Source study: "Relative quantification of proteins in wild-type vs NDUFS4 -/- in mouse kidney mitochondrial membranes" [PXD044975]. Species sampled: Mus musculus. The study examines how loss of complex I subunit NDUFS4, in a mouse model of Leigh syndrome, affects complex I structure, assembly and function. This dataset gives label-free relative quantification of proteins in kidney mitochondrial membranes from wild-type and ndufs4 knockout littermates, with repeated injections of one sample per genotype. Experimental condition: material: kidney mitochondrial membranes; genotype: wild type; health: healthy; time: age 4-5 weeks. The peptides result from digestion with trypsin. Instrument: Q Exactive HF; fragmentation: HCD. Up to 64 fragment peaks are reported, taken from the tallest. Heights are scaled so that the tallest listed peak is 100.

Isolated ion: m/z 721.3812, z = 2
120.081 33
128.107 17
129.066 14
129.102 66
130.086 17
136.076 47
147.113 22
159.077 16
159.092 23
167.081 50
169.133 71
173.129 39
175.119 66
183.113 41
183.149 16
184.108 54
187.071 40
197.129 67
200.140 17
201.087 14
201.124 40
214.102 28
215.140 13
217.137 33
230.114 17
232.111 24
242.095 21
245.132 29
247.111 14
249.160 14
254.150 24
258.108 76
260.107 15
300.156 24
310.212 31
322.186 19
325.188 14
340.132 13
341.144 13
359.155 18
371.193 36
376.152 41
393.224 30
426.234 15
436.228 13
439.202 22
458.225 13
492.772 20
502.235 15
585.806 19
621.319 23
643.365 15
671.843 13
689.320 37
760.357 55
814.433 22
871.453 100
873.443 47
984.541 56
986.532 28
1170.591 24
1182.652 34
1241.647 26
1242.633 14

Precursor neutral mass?
1440.748 Da, which is the difference m/z − 1.00728 multiplied by 2.

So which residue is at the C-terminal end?
Residue: arginine (R).

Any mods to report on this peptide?
No, none to report.

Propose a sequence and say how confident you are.
VTAGELGGNHLAFR
P(correct): 99%
Also possible: none close

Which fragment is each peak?
y1	175.12
y2	322.19
y3	393.22
y5	643.37
y7	814.43
y8	871.45
y8(2+)	436.23
y9	984.54
y9(2+)	492.77
y11	1170.59
y11(2+)	585.81
y12	1241.65
y12(2+)	621.32
y13(2+)	671.84
b2	201.12
b5	458.23
b2-18	183.11
b3-18	254.15
a2	173.13
int(TAG)	230.11
int(AGE)	258.11
int(GEL)	300.16
int(TAGE)	359.16
int(AGEL)	371.19
Imm-F	120.08

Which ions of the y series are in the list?
y1, y2, y3, y5, y7, y8, y9, y11, y12 and y13.

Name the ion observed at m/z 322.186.
For m/z 322.186, the assignment is y2: the last 2 residues (FR), charge 1+.

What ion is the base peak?
At m/z 871.453 the ion is y8, which denotes the last 8 residues (GGNHLAFR), charge 1+.